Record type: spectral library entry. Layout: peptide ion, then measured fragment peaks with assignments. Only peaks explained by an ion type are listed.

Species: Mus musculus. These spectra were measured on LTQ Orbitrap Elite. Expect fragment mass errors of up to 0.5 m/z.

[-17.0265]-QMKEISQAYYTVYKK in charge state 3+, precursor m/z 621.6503
- 371.30; 11% "b3"
- 401.43; 13% "y6++"
- 438.23; 9% "y3"
- 450.36; 13% "b8++"
- 482.95; 20% "y7++"
- 537.41; 19% "y4"
- 595.36; 10% "b5-H2O"
- 613.31; 100% "b5 or b10++"
- 638.44; 30% "y5"
- 639.63; 15% "y5 M+1"
- 682.60; 20% "y11++"
- 801.55; 52% "y6"
- 802.56; 25% "y6 M+1"
- 828.49; 14% "b7"
- 899.46; 32% "b8"
- 900.43; 11% "b8 M+1"
- 964.62; 29% "y7"
- 965.54; 12% "y7 M+1"
- 1035.59; 19% "y8"
- 1062.53; 11% "b9"
Confidence: high, 99%